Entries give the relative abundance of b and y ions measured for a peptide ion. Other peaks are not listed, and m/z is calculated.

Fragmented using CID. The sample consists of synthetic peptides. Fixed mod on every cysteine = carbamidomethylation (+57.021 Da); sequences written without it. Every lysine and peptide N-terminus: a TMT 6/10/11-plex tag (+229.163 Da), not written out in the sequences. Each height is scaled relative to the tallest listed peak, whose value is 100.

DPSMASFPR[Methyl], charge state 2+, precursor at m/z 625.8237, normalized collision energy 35
[189.135:2] "y1"
[286.187:3] "y2"
[345.197:41] "b1"
[433.256:1] "y3"
[520.288:2] "y4"
[529.282:2] "b3"
[591.325:3] "y5"
[660.322:5] "b4"
[722.365:2] "y6"
[731.360:5] "b5"
[809.397:2] "y7"
[818.392:11] "b6"
[906.450:100] "y8"
[965.460:19] "b7"
[1062.513:4] "b8"

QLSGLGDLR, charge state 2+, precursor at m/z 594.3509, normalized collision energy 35
[175.119:5] "y1"
[230.629:7] "y4^2+"
[288.203:68] "y2"
[358.229:13] "b1"
[359.198:2] "y7^2+"
[460.251:2] "y4"
[471.313:10] "b2"
[558.345:7] "b3"
[573.336:5] "y5"
[615.366:5] "b4"
[630.357:5] "y6"
[717.389:11] "y7"
[728.450:8] "b5"
[785.472:4] "b6"
[830.473:16] "y8"
[900.499:100] "b7"
[1013.583:11] "b8"

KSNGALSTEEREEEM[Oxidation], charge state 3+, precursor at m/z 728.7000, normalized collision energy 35
[394.755:15] "b3^2+"
[423.266:8] "b4^2+"
[458.784:31] "b5^2+"
[515.326:31] "b6^2+"
[558.843:15] "b7^2+"
[609.366:8] "b8^2+"
[673.888:100] "b9^2+"
[674.460:54] "b2"
[709.282:15] "y5"
[738.409:8] "b10^2+"
[838.325:8] "y6"
[1010.023:15] "b14^2+"
[1155.447:8] "y9"

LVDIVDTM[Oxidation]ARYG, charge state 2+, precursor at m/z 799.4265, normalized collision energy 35
[343.254:17] "b1"
[442.323:17] "b2"
[557.350:83] "b3"
[670.434:25] "b4"
[680.379:17] "b10^2+"
[714.324:67] "y6"
[761.910:25] "b11^2+"
[769.502:25] "b5"
[884.529:100] "b6"
[928.419:8] "y8"
[1041.503:33] "y9"
[1156.530:8] "y10"
[1255.599:8] "y11"

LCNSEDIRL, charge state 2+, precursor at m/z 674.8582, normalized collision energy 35
[288.203:18] "y2"
[343.254:2] "b1"
[401.287:69] "y3"
[503.285:1] "b2"
[516.314:3] "y4"
[609.311:11] "b8^2+"
[617.328:4] "b3"
[704.360:1] "b4"
[833.402:5] "b5"
[846.432:1] "y7"
[948.429:100] "b6"
[1006.462:3] "y8"
[1061.513:3] "b7"